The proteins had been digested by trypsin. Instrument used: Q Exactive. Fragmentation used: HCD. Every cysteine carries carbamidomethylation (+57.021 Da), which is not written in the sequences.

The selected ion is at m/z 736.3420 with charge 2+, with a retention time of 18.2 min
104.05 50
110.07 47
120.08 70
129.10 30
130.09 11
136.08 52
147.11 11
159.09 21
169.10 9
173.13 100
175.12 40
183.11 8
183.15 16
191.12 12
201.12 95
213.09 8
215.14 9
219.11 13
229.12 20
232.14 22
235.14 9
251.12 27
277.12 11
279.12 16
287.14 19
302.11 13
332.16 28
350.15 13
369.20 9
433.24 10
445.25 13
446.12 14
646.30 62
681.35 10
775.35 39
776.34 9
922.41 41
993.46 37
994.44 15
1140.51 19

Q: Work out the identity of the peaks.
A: 175.12 -> y1; 232.14 -> y2; 369.20 -> y3; 646.30 -> y6; 775.35 -> y7; 922.41 -> y8; 993.46 -> y9; 1140.51 -> y10; 201.12 -> b2; 332.16 -> b3; 183.11 -> b2-H2O; 173.13 -> a2; 191.12 -> FA-CO internal; 219.11 -> FA internal; 251.12 -> MF-CO internal; 277.12 -> FE internal; 279.12 -> MF internal; 350.15 -> MFA internal; 104.05 -> immonium M; 110.07 -> immonium H; 120.08 -> immonium F; 136.08 -> immonium Y

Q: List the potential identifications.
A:
* SLMFAFEGGYHGR, very high, 99%

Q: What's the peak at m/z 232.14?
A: Identity of m/z 232.14: y2 - the last 2 residues (GR), charge 1+.

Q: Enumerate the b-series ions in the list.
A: b2 and b3.

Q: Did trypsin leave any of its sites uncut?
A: None.